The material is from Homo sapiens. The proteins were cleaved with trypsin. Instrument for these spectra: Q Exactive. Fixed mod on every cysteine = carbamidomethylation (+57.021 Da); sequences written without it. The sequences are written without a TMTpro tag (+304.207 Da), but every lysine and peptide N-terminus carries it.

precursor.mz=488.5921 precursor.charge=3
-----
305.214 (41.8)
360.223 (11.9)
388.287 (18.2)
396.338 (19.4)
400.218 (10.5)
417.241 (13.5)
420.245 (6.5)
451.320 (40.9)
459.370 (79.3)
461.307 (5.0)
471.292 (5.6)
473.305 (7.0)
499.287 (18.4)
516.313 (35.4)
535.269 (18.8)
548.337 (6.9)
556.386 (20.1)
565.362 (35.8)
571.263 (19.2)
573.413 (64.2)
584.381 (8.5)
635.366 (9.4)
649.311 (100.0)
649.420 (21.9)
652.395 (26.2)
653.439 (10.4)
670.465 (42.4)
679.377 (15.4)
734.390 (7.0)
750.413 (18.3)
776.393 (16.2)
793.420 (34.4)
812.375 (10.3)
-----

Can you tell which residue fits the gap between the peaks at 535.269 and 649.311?
The residue mass of asparagine (N) is 114.043, which matches the gap of 114.042.

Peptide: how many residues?
7 residues.

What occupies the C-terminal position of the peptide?
Lysine (K).

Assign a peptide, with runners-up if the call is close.
DDNYSNK 0.99

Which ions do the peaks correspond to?
b3 (649.311), cleaved tag (305.214), y1 (451.320), y2 (565.362), y3 (652.395), b2 (535.269), b4 (812.375), y3-NH3 (635.366), y2-NH3 (548.337), b1 (420.245)

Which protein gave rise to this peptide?
Mitochondrial ribonuclease P catalytic subunit (PRORP, O15091), residues 294 to 300.